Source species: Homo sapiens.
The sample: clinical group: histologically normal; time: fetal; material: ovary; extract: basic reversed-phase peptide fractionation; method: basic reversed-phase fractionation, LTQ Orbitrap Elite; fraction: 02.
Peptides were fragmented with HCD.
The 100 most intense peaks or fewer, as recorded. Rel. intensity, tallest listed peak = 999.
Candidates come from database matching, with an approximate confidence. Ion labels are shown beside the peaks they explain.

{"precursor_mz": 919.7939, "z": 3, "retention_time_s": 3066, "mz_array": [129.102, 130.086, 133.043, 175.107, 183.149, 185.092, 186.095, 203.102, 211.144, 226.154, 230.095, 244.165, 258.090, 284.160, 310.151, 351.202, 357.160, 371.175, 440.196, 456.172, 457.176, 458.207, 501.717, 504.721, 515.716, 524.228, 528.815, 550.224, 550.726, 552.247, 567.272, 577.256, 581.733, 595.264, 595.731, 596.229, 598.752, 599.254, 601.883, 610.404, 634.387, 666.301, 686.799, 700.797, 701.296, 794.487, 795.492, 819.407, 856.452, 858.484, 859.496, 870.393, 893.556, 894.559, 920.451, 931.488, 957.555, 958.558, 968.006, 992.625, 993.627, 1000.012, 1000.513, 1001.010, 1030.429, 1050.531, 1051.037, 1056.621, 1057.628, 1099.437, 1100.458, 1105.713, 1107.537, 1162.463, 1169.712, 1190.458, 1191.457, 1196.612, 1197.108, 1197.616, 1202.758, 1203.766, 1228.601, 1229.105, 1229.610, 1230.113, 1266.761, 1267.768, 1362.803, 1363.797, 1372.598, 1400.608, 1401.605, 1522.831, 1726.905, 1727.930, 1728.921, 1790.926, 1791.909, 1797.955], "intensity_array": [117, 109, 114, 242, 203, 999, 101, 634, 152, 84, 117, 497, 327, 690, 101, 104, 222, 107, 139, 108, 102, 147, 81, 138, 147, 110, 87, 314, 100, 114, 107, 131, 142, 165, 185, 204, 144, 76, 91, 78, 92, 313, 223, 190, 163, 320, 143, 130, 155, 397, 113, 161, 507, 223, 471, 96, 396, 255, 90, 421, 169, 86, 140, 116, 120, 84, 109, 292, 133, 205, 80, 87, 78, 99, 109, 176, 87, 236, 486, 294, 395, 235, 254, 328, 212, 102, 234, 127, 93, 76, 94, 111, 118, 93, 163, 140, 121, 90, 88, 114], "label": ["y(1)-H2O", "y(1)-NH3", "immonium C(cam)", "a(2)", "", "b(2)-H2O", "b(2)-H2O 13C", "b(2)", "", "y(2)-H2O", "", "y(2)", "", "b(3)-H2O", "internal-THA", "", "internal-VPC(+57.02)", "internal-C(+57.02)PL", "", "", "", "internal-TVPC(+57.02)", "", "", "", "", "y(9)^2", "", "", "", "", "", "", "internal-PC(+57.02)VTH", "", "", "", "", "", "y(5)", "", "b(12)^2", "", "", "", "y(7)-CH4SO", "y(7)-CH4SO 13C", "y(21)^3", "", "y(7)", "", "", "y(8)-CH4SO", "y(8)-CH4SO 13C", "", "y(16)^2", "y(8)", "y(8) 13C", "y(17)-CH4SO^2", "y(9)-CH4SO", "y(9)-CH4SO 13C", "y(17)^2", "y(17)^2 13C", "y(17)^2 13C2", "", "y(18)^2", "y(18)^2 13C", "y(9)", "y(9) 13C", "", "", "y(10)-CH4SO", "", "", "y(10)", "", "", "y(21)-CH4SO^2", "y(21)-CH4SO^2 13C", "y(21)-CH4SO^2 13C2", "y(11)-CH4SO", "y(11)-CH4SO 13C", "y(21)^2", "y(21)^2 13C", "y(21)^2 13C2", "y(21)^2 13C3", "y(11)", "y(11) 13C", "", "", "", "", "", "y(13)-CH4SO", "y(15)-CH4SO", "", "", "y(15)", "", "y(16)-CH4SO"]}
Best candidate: TTVPC(+57.02)VTHAGFC(+57.02)C(+57.02)PLVVTM(+15.99)RPIPK
Confidence in the match: 99%
Modifications: carbamidomethylation on C5, carbamidomethylation on C12, carbamidomethylation on C13 and oxidation on M19 | Chemical formula: C120H197N33O33S4 | Matched intensity: 65% | Bond coverage: 14 of 23 | Protein: D-glutamate cyclase, mitochondrial (DGLUCY, Q7Z3D6) | Protein's organism: Homo sapiens